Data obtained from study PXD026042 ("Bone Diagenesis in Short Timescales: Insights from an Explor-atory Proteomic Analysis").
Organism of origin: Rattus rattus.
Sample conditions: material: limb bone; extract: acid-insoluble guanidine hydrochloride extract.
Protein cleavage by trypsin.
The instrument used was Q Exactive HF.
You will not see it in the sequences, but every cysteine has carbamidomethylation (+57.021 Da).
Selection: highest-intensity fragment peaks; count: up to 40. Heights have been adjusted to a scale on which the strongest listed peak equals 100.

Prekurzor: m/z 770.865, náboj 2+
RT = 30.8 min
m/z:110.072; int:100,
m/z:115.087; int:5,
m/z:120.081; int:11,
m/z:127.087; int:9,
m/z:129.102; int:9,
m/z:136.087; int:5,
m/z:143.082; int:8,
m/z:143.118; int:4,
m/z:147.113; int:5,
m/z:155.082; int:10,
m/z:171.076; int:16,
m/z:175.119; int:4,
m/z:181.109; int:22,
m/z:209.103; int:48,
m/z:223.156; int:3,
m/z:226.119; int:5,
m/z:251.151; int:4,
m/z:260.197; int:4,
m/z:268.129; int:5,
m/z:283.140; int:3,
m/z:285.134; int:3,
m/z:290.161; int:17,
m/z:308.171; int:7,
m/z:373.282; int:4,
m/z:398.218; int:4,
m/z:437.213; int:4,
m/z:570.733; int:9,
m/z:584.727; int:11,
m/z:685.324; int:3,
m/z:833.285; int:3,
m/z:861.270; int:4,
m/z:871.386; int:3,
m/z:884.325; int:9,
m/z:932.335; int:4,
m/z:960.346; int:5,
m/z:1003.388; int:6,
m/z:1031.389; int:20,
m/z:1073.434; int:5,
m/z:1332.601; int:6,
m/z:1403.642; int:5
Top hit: HAVEGDCDFHILK
Conf.: confident
Mods: only the fixed ones
Theoretical neutral mass: 1539.7140 Da
Explained intensity: 71%
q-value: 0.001
Precursor neutral mass: 1539.715 Da
Peptide ends: one end was not made by the enzyme
Peak labels:
147.113	y1
260.197	y2
373.282	y3
209.103	b2
308.171	b3
437.213	b4
884.325	b8
1031.389	b9
584.727	b10++
129.102	y1-H2O
290.161	b3-H2O
181.109	a2
1003.388	a9
223.156	internal-HI-CO
251.151	internal-HI
285.134	internal-FH
398.218	internal-FHI
110.072	imm. H
120.081	imm. F